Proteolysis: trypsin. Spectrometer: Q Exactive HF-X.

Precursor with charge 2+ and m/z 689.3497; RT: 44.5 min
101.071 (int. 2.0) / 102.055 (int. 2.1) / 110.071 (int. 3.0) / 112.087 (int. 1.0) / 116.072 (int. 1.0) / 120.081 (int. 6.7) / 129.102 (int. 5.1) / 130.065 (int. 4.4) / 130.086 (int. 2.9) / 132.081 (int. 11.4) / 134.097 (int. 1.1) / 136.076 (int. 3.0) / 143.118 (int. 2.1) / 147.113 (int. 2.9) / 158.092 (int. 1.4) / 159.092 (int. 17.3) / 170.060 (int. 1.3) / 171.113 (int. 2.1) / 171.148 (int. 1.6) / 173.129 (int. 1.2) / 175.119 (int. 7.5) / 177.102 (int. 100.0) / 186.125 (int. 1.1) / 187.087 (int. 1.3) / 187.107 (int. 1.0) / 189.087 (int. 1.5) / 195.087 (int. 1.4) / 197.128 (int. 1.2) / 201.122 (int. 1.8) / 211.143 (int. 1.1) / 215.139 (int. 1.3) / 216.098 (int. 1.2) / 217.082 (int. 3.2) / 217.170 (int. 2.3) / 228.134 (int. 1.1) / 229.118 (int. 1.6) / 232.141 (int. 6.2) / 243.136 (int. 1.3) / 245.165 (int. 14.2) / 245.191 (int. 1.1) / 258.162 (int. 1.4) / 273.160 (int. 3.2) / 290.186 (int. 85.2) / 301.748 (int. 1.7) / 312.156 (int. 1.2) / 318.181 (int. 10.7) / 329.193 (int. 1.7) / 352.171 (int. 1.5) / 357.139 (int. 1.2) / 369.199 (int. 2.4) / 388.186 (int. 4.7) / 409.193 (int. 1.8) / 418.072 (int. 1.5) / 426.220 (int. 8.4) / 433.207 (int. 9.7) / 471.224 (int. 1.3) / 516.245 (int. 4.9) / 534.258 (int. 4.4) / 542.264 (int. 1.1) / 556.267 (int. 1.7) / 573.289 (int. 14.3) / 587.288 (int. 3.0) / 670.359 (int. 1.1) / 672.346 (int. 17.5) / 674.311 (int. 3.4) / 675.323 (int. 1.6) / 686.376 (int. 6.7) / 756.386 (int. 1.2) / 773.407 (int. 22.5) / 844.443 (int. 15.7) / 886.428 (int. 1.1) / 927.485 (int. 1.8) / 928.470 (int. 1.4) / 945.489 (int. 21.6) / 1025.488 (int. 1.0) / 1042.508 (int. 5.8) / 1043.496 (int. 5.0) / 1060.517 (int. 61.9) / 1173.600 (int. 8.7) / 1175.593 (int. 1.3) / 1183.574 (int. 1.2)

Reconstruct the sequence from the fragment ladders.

Precursor m/z 689.3497 at 2+ works out to 1376.685 Da neutral mass.

The y ions, taken from the C-terminus, build up from water plus a proton (19.018):
y1 175.119: +156.101 = R
y2 232.141: +57.022 = G
y3 369.199: +137.058 = H
y4 426.220: +57.021 = G
y5 573.289: +147.069 = F
y6 686.376: +113.087 = L/I
y7 773.407: +87.031 = S
y8 844.443: +71.036 = A
y9 945.489: +101.046 = T
y10 1060.517: +115.028 = D
y11 1173.600: +113.083 = L/I
From the last y ion up to MH+: 204.09 = F with the terminal +57.02

b series (read from the N-terminus; start 1.007, a proton):
b? 318.181: +317.174 = a gap that this step does not resolve
b? 433.207: +115.026 = D
b? 534.258: +101.051 = T

The peptide (cam)-FIDTASIFGHGR is the match, with a theoretical mass of 1376.684 Da. The mass differences alone cannot distinguish L from I.

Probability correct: 85%
Fragment matches: 175.12 y1; 232.14 y2; 369.20 y3; 426.22 y4; 573.29 y5; 686.38 y6; 773.41 y7; 844.44 y8; 945.49 y9; 1060.52 y10; 1173.60 y11; 318.18 b2; 433.21 b3; 534.26 b4; 158.09 y1-NH3; 352.17 y3-NH3; 409.19 y4-NH3; 556.27 y5-NH3; 756.39 y7-NH3; 927.49 y9-H2O; 928.47 y9-NH3; 1042.51 y10-H2O; 1043.50 y10-NH3; 516.25 b4-H2O; 587.29 b5-H2O; 674.31 b6-H2O; 177.10 a1; 290.19 a2; 173.13 internal SI-CO; 189.09 internal DT-CO; 195.09 internal GH; 201.12 internal SI; 217.08 internal DT; 229.12 internal ID; 110.07 Imm-H; 112.09 Imm-R-NH3; 120.08 Imm-F